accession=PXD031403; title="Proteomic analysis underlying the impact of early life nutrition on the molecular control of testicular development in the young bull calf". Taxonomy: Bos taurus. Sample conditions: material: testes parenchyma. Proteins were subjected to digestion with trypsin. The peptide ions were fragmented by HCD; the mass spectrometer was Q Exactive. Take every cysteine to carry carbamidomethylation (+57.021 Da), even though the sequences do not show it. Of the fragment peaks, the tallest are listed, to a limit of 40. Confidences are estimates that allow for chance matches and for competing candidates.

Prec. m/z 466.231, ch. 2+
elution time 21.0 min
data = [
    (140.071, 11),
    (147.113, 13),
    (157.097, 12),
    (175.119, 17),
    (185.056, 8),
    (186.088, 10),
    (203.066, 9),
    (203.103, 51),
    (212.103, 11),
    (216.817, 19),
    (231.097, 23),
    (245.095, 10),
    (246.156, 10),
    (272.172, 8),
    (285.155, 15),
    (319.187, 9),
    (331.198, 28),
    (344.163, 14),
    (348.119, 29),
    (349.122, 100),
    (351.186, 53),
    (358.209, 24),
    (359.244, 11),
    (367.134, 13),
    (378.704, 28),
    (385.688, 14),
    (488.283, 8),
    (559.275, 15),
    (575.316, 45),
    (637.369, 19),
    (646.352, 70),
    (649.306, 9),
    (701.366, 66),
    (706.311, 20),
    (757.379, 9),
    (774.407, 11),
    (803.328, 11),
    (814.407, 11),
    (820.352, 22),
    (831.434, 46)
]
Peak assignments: y1 (147.113) | a2 (203.103) | b2 (231.097) | y6-64^2+ (319.187) | internal PM[Oxidation]V (344.163) | y6^2+ (351.186) | y3 (358.209) | y6-64 (637.369) | y6 (701.366)
Call: TEPM[Oxidation]VPNK
Chance of being right: 90%
Modified residues: oxidation on M4; Matched intensity: 30%; Bond coverage: 3 of 7; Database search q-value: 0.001; Protein match: MAP7 domain containing 2 (MAP7D2, A0AAA9SFZ5); Species: Bos taurus; Order taken from the database: T1-E2, P3-V5, P6-N7